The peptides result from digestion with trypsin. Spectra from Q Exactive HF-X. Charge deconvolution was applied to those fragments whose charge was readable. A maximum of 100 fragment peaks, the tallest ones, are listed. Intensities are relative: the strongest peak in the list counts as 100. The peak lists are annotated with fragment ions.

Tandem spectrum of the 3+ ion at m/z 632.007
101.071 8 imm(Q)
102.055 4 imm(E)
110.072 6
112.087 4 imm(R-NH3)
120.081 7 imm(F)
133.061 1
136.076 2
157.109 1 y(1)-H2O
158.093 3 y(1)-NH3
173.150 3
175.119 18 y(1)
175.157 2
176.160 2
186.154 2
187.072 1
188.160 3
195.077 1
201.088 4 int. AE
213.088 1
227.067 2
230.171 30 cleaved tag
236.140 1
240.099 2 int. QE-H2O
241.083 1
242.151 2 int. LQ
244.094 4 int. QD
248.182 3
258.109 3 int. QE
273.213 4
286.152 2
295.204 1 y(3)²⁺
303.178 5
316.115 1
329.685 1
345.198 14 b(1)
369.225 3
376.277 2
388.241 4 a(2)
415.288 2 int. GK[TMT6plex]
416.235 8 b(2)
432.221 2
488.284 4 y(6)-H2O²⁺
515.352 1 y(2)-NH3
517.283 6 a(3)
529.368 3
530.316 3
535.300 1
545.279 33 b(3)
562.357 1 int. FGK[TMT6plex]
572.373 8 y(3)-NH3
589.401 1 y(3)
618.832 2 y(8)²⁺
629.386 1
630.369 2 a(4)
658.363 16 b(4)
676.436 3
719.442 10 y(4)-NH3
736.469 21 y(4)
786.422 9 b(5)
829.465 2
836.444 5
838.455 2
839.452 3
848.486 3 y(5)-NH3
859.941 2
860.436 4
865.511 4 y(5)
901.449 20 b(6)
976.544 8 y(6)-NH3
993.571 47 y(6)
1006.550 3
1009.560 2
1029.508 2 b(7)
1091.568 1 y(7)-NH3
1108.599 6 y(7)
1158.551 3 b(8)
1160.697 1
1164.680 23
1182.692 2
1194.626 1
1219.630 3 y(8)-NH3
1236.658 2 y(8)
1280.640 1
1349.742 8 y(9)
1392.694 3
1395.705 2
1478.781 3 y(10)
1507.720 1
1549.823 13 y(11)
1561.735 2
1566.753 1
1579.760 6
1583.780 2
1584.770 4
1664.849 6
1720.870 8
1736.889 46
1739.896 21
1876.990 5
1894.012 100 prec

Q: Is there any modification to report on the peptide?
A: Yes, it has a TMT 6/10/11-plex tag on the N-terminus and a TMT 6/10/11-plex tag on K11.

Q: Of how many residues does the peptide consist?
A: The peptide is 12 residues long.

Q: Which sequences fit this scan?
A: [TMT6plex]-DAELQDQEFGK[TMT6plex]R
ID confidence: 0.99